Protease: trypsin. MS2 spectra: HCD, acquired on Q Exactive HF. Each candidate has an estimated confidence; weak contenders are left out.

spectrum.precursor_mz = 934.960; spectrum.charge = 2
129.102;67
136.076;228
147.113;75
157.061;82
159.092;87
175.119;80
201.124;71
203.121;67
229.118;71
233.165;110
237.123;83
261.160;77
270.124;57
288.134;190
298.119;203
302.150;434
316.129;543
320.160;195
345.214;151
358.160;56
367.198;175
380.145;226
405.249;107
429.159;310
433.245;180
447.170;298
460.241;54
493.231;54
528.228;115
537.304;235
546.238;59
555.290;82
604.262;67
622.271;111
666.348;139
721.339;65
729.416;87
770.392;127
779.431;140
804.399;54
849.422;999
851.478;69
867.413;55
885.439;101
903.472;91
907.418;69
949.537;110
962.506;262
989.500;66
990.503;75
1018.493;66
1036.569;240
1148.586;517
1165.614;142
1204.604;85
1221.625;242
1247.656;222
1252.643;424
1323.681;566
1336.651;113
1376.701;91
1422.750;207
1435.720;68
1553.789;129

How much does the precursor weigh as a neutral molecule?
Subtract 1.00728 from the m/z and multiply the result by 2: 1867.905 Da.

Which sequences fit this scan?
EWMVASESVALEGIGYK
ID confidence: very strong

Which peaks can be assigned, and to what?
y(1) (147.113); y(3) (367.198); y(5) (537.304); y(6) (666.348); y(7) (779.431); y(9) (949.537); y(10) (1036.569); y(11) (1165.614); y(12) (1252.643); y(13) (1323.681); y(14) (1422.750); y(15) (1553.789); b(2) (316.129); b(3) (447.170); b(4) (546.238); y(1)-H2O (129.102); y(11)-NH3 (1148.586); b(2)-H2O (298.119); b(3)-H2O (429.159); b(4)-H2O (528.228); a(2) (288.134); imm. Y (136.076); imm. W (159.092)

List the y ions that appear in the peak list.
y1, y3, y5, y6, y7, y9, y10, y11, y12, y13, y14 and y15.

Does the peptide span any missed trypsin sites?
Zero.